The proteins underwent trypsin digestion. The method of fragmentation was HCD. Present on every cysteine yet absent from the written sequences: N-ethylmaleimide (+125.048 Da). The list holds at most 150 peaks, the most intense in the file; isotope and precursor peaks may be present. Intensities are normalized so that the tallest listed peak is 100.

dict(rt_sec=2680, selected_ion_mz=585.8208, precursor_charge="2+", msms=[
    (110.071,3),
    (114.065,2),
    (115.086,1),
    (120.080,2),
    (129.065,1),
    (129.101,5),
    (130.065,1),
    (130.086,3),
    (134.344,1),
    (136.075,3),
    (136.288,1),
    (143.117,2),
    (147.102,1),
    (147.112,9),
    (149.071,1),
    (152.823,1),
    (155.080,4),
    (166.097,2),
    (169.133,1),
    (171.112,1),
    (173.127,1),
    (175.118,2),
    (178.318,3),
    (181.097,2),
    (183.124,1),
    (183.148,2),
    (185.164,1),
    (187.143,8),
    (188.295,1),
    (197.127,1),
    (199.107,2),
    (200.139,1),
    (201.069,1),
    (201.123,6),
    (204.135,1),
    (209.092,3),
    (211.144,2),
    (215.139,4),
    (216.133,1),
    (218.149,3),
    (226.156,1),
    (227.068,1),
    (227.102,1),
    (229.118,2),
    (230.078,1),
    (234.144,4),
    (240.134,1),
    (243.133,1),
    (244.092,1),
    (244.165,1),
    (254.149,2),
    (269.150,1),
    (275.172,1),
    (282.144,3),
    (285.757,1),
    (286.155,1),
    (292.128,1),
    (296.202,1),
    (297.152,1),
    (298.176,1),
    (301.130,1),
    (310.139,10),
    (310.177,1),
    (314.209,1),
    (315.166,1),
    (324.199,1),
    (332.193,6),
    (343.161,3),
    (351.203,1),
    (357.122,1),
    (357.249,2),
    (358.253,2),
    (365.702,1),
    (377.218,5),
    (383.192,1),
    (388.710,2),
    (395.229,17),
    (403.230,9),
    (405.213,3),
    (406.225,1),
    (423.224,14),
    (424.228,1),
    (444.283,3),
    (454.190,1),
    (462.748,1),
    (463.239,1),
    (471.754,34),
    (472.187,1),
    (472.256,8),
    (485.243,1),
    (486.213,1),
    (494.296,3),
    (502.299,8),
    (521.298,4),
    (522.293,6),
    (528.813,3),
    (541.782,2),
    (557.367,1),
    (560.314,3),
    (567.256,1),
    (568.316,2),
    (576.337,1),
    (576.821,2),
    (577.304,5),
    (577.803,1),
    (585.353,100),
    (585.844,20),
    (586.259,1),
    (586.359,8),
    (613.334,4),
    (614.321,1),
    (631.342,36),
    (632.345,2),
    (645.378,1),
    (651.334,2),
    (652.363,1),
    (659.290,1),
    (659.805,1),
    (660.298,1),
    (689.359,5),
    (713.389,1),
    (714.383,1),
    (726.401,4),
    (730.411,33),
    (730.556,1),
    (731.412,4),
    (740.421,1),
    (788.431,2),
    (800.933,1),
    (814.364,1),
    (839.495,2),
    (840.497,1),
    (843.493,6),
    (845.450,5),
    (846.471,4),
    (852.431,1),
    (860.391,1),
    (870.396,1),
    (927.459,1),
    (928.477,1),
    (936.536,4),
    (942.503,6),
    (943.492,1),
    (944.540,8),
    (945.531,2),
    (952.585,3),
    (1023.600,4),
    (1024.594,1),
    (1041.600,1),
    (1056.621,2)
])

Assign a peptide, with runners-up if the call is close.
- EPTLVEVAGQK, high

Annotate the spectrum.
y6: 631.342
y7: 730.411
b4-18: 423.224
b3-18: 310.139
y4: 403.230
y1: 147.112
y5: 502.299
internal TL-28: 187.143
y9: 944.540
y8: 843.493
y3: 332.193
internal VE-28: 201.123
b5-18: 522.293
y1-18: 129.101
p-17^2: 577.304
y7 isotope: 731.412
y10^2: 521.298
y6-18: 613.334
internal TL: 215.139
b2-18: 209.092
y1-17: 130.086
y6 isotope: 632.345
p-18^2: 576.821
b6-18: 651.334
a2: 199.107
internal VE: 229.118
internal VA-28: 143.117
y3-17: 315.166
y10: 1041.600
y7-17: 713.389
p-17^2 isotope: 577.803
internal VA: 171.112
b2: 227.102
b4-18 isotope: 424.228
y6-17: 614.321
internal TLV: 314.209
y2: 275.172
internal TL-18: 197.127
internal AG: 129.065

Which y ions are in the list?
y1, y2, y3, y4, y5, y6, y7, y8, y9 and y10.

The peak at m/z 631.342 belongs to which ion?
Peak at m/z 631.342, assigned y6: the last 6 residues (EVAGQK), charge 1+.

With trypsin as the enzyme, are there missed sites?
Missed sites: 0.